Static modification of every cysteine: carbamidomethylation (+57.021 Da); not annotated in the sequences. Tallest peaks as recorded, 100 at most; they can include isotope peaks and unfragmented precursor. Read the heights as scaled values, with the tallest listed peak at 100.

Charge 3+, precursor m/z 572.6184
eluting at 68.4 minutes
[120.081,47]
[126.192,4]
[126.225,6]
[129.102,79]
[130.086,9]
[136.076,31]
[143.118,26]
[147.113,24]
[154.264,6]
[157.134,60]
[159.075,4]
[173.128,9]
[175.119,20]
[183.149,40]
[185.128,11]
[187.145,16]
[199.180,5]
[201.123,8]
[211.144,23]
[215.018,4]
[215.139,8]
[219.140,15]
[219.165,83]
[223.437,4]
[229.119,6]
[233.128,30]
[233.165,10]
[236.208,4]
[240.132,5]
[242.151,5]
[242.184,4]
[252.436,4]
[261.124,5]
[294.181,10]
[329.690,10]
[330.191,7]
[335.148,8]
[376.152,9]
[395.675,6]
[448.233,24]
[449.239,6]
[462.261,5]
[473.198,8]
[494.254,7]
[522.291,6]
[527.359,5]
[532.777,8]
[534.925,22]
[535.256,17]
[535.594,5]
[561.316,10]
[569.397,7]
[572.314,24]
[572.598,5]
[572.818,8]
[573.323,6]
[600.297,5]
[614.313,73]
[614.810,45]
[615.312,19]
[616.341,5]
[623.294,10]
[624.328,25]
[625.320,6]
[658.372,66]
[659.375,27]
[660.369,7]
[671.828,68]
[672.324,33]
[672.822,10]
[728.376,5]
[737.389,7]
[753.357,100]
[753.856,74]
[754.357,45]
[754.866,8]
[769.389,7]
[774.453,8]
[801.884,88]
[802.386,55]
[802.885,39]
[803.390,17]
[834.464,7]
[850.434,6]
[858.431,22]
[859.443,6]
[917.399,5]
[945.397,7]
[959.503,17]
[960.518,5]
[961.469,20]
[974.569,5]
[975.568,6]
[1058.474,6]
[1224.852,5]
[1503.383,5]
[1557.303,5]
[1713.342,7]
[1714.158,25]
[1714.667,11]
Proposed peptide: LPYDYAALEPIICR with a sodium ion in place of a proton (+21.982 Da) (unlocalised) - probable
Measured neutral mass: 1714.833 Da
Matched peaks: 136.076 = Imm-Y; 157.134 = internal AL-CO; 175.119 = y1; 183.149 = a2; 185.128 = internal AL; 211.144 = b2; 233.128 = internal PY-CO; 261.124 = internal PY; 329.690 = y5²⁺; 330.191 = y5²⁺ isotope; 335.148 = y2; 376.152 = internal PYD; 448.233 = y3; 449.239 = y3 isotope; 532.777 = y9²⁺; 534.925 = y13³⁺; 535.256 = y13³⁺ isotope; 535.594 = y13³⁺ 2nd isotope; 561.316 = y4; 614.313 = y10²⁺; 614.810 = y10²⁺ isotope; 615.312 = y10²⁺ 2nd isotope; 658.372 = y5; 659.375 = y5 isotope; 671.828 = y11²⁺; 672.324 = y11²⁺ isotope; 672.822 = y11²⁺ 2nd isotope; 753.357 = y12²⁺; 753.856 = y12²⁺ isotope; 754.357 = y12²⁺ 2nd isotope; 801.884 = y13²⁺; 802.386 = y13²⁺ isotope; 802.885 = y13²⁺ 2nd isotope; 803.390 = y13²⁺ 3rd isotope; 858.431 = parent²⁺; 1058.474 = b9

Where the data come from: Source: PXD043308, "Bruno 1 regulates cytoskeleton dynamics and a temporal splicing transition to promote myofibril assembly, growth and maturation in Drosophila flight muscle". Species sampled: Drosophila melanogaster. Conditions of this sample: material: flight muscle. Digestion: trypsin. MS instrument: Q Exactive HF | fragmentation: HCD.